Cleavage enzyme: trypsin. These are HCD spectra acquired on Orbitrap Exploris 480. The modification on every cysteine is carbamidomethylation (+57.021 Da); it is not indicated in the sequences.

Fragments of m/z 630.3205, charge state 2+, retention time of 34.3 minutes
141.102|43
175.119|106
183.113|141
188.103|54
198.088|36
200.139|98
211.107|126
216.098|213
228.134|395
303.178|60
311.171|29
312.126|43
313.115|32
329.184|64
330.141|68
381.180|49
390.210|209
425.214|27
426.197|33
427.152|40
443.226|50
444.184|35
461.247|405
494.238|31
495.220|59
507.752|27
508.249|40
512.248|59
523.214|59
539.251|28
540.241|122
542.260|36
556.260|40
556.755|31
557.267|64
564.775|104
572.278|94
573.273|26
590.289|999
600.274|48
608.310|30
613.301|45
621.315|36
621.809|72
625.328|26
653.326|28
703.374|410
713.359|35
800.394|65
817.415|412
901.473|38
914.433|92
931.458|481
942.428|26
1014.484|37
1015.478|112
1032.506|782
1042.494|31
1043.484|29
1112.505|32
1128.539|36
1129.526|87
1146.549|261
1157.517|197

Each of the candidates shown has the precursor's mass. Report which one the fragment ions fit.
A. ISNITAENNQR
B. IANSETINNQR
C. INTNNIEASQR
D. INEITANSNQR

Choice C, INTNNIEASQR. Matched b and y ions by option: 3 for A, 3 for B, 14 for C and 5 for D.

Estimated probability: 0.99
Explained peaks: 175.119 -> y1, 188.103 -> internal-NT-CO, 198.088 -> internal-NT-H2O, 200.139 -> a2, 211.107 -> b2-NH3, 216.098 -> internal-NT, 228.134 -> b2, 303.178 -> y2, 311.171 -> b3-H2O, 329.184 -> b3, 330.141 -> internal-NTN, 390.210 -> y3, 425.214 -> b4-H2O, 426.197 -> b4-NH3, 443.226 -> b4, 444.184 -> internal-NTNN, 461.247 -> y4, 507.752 -> y9-H2O 2+, 539.251 -> b5-H2O, 540.241 -> b5-NH3, 557.267 -> b5, 564.775 -> y10-H2O 2+, 572.278 -> y5-H2O, 590.289 -> y5, 621.315 -> p-H2O 2+, 621.809 -> p-NH3 2+, 653.326 -> b6-NH3, 703.374 -> y6, 800.394 -> y7-NH3, 817.415 -> y7, 914.433 -> y8-NH3, 931.458 -> y8, 1015.478 -> y9-NH3, 1032.506 -> y9, 1128.539 -> y10-H2O, 1129.526 -> y10-NH3, 1146.549 -> y10